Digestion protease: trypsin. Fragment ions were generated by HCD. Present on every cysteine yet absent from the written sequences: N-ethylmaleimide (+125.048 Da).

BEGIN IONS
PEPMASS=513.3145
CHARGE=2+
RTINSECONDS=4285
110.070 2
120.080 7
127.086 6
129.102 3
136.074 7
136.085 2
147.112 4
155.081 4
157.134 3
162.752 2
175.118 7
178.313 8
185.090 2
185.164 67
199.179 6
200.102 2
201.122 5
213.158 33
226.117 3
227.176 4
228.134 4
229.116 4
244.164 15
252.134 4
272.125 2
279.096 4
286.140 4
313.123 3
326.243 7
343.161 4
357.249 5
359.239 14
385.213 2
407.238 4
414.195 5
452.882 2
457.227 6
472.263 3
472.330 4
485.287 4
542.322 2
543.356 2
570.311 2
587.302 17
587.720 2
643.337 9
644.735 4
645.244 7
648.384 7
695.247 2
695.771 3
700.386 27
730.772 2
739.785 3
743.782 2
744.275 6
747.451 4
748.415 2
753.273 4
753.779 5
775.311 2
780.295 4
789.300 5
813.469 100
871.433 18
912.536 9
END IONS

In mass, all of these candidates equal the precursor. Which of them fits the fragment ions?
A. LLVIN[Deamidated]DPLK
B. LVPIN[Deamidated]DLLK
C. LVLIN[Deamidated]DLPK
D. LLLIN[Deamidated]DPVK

C = LVLIN[Deamidated]DLPK.

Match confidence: high, 98%
Assignments: 147.112 y1, 244.164 y2, 357.249 y3, 587.302 y5, 700.386 y6, 813.469 y7, 407.238 y7^2, 912.536 y8, 213.158 b2, 326.243 b3, 129.102 y1-H2O, 185.164 a2, 199.179 int LI-CO, 201.122 int IN[Deamidated]-CO, 227.176 int LI, 229.116 int IN[Deamidated], 457.227 int LIN[Deamidated]D